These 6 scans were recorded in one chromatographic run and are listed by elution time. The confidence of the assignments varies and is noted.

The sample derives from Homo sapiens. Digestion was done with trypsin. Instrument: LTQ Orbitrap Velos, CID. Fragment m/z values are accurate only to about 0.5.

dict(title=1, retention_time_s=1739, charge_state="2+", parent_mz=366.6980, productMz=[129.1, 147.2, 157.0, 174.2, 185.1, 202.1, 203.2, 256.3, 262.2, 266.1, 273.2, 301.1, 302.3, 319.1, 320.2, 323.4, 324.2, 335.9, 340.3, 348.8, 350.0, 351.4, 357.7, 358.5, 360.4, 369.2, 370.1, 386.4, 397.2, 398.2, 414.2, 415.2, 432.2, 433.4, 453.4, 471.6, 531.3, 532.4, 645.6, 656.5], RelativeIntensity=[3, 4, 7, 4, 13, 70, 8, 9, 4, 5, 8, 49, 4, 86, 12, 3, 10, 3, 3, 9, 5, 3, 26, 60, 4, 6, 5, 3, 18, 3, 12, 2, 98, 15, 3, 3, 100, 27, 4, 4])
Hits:
1) SNVLGDK, probability 0.99
Precursor error: +0.1 ppm | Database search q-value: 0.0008
Explained peaks: y1-H2O at 129.1; y1 at 147.2; a2 at 174.2; b2-NH3 at 185.1; b2 at 202.1; y2 at 262.2; y5^2 at 266.1; a3 at 273.2; b3 at 301.1; y3 at 319.1; precursor-H2O^2 at 357.7; b4-NH3 at 397.2; b4-NH3 iso1 at 398.2; b4 at 414.2; y4 at 432.2; y4 iso1 at 433.4; b5-H2O at 453.4; y5 at 531.3; y5 iso1 at 532.4

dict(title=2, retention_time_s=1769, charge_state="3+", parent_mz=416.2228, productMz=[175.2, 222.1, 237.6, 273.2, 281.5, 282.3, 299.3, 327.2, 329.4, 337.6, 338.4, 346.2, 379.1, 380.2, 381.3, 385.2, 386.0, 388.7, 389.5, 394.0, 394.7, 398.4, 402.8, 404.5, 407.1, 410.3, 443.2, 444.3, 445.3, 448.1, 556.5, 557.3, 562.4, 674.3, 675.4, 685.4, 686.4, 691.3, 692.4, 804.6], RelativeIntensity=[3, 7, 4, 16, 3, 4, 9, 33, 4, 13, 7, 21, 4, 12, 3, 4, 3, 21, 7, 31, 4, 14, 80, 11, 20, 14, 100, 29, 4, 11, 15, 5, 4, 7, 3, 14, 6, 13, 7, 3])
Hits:
1) GAHAPQELPQAK, probability 0.99
Precursor error: -0.0 ppm | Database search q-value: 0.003
Explained peaks: y4^2 at 222.1; b7-NH3^2 or b7-H2O^2 at 337.6; y3 at 346.2; b8-H2O^2 at 394.0; y7-H2O^2 at 398.4; b8^2 at 402.8; y7^2 at 407.1; precursor-H2O^3 at 410.3; y4 at 443.2; y4 iso1 at 444.3; y5 at 556.5; y5 iso1 at 557.3; b6 at 562.4; b7-NH3 at 674.3; b7-NH3 iso1 at 675.4; y6 at 685.4; y6 iso1 at 686.4; b7 at 691.3; b7 iso1 at 692.4

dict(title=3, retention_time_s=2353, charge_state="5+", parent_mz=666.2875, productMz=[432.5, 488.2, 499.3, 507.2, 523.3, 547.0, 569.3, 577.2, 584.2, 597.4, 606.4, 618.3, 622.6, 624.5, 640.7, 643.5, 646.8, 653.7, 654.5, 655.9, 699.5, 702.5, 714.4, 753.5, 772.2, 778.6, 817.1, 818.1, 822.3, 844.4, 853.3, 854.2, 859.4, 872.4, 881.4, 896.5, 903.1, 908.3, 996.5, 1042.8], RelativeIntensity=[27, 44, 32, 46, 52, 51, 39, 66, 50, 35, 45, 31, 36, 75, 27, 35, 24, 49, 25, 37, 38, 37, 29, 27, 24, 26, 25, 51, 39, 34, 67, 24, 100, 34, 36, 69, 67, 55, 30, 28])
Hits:
1) RGHNDGEDSLTHTDVSSFQTM[Oxidation]DQM[Oxidation]VSNMR, probability 0.65
2) RGHNDGEDSLTHTDVSSFQTM[Oxidation]DQMVSNM[Oxidation]R, probability 0.20
Explained peaks (top candidate): y4 at 507.2; y5 at 606.4; y6 at 753.5; b15^2 at 818.1; b23^3 at 859.4; y7 or b8 at 881.4; b24^3 at 908.3; y8 at 996.5; b19^2 at 1042.8

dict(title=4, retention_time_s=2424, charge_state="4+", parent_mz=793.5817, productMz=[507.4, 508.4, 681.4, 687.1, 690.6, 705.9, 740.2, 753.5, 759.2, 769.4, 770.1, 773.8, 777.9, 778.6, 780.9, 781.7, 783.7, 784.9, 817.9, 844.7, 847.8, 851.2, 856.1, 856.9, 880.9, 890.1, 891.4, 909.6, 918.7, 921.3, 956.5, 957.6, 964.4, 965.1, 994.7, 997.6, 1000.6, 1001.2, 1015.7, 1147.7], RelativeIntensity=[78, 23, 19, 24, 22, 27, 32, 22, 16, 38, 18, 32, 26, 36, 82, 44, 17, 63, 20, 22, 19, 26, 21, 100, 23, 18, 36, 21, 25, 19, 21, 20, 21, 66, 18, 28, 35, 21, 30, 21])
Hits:
1) GHNDGEDSLTHTDVSSFQTM[Oxidation]DQM[Oxidation]VSNMR, probability 0.80
2) GHNDGEDSLTHTDVSSFQTMDQM[Oxidation]VSNM[Oxidation]R, probability 0.05
Explained peaks (top candidate): y4 at 507.4; y4 iso1 at 508.4; b13^2 at 690.6; b14^2 at 740.2; y6 at 753.5; b15^2 at 783.7; b16-H2O^2 at 817.9; y14^2 at 847.8; b17-H2O^2 at 891.4; b18^2 at 964.4

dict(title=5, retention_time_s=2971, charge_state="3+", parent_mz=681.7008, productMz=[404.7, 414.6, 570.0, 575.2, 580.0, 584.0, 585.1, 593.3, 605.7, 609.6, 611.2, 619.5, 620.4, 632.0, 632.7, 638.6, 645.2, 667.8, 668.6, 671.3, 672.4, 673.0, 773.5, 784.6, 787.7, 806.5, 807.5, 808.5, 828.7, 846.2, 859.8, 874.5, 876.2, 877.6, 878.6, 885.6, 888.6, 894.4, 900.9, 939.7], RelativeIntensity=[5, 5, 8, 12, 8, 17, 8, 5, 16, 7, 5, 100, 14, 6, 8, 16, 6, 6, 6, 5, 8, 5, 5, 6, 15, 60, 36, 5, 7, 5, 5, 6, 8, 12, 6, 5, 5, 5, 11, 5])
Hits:
1) ARAPDAFVGPALAPAPAPEPK, probability 0.90
Precursor error: -7.0 ppm | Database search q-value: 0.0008
Explained peaks: b12-H2O^2 at 575.2; y12^2 at 580.0; b12^2 at 584.0; b13^2 at 619.5; y6 at 638.6; b17^2 at 787.7; y8 at 806.5; y8 iso1 at 807.5; b8 at 828.7; y9 at 877.6; y9 iso1 at 878.6; b9 at 885.6; b19^2 at 900.9

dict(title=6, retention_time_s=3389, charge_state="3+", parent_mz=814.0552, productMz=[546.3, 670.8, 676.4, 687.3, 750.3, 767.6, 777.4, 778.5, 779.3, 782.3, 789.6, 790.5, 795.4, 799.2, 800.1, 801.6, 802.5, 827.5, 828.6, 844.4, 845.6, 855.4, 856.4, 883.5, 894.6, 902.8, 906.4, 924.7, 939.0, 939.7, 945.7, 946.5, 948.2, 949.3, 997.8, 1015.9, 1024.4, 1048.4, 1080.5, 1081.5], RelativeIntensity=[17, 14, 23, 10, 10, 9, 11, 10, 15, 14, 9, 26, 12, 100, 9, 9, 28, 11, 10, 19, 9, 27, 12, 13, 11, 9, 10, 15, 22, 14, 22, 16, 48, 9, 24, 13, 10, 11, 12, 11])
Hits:
1) GELFVGQLPSEEMVM[Oxidation]TGSQGATR, probability 0.85
2) GELFVGQLPSEEM[Oxidation]VMTGSQGATR, probability 0.05
Precursor error: +1.1 ppm | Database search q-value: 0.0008
Explained peaks (top candidate): b5 at 546.3; y7 at 676.4; y8 at 777.4; y15^2 at 799.2; b8-NH3 at 827.5; b8 at 844.4; b8 iso1 at 845.6; y16^2 at 855.4; y9-H2O at 906.4; y18^2 at 948.2